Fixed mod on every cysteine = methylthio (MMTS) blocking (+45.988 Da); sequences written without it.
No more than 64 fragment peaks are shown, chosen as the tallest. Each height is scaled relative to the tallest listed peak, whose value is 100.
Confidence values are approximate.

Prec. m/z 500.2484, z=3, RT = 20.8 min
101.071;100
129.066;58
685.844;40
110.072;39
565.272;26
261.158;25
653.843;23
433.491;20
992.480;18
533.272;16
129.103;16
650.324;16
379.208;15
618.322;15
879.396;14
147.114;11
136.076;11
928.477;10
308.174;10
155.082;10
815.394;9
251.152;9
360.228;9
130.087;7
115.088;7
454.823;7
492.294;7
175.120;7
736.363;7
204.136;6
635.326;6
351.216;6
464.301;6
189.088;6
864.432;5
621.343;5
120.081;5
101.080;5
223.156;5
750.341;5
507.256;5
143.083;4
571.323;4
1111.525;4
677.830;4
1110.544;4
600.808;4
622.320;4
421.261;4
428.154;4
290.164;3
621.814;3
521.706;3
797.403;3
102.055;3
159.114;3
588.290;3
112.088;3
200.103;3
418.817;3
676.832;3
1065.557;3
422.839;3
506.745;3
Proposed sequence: GAAGIHLEDQM[Oxidation]VGGK
Assignment confidence: 0.99
Also possible: none
Theoretical neutral mass: 1497.7246 Da
Mass error: -0.8 ppm
Matched intensity: 79%
Bonds covered: 12 of 14
Taxon: Saccharomyces cerevisiae
Observed mass: 1497.723 Da
Residues whose order the peaks leave open: G1-A2, H6-L7
What each peak is: 101.071 a2+; 102.055 imm(E); 110.072 imm(H); 115.088 int AA-CO; 129.066 b2+; 129.103 y1-H2O+; 130.087 y1-NH3+; 143.083 int AA; 147.114 y1+; 200.103 b3+; 204.136 y2+; 223.156 int IH-CO; 251.152 int IH; 261.158 y3+; 308.174 int GIH; 360.228 y4+; 379.208 int AGIH; 421.261 int GIHL; 507.256 y5+; 533.272 y10-CH4SO++; 565.272 y10++; 571.323 y6-CH4SO+; 618.322 y12-CH4SO++; 621.814 y11++; 622.320 y11++ isotope; 635.326 y6+; 650.324 y12++; 653.843 y13-CH4SO++; 676.832 y13-H2O++; 685.844 y13++; 750.341 y7+; 815.394 y8-CH4SO+; 864.432 b9+; 879.396 y8+; 928.477 y9-CH4SO+; 992.480 b10+; 1111.525 y10-H2O+

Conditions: The biological source of the sample is Saccharomyces cerevisiae. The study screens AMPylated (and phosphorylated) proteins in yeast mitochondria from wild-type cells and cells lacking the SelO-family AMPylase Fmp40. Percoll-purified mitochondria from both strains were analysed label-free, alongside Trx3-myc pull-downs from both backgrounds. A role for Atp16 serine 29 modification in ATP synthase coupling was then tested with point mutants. Sample details: material: mitochondria; method: Orbitrap Exploris 480, DDA positive mode. The peptides result from digestion with trypsin.